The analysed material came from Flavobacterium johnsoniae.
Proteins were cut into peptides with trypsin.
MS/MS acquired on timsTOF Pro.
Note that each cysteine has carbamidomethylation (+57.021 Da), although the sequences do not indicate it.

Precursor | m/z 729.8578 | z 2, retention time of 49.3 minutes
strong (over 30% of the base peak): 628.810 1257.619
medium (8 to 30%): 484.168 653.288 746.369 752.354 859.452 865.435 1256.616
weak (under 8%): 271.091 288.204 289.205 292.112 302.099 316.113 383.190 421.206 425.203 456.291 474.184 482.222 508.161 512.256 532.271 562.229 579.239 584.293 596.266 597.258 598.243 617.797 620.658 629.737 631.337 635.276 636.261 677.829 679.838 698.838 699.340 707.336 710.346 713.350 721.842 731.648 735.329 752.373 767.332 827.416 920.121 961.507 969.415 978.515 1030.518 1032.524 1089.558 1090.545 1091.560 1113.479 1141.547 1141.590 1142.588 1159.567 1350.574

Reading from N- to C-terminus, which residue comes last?
R = arginine.

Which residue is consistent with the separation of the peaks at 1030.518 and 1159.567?
The gap equals 129.049 and corresponds to glutamate (E), which has a residue mass of 129.043.

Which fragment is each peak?
288.20 y2+, 532.27 y4+, 628.81 y11++, 631.34 y5+, 713.35 b7+, 746.37 y6+, 859.45 y7+, 1030.52 y9+, 1141.55 y10-H2O+, 1159.57 y10+, 1256.62 y11+

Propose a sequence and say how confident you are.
{"TTPEGNIDVEDLR": "firm, 99%"}

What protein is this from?
Glycine dehydrogenase (decarboxylating) (gcvP, A5FMT0), residues 616 to 628.

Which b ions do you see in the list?
b7.

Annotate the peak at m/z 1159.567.
The signal at m/z 1159.567 corresponds to y10+, namely the last 10 residues (EGNIDVEDLR), charge 1+.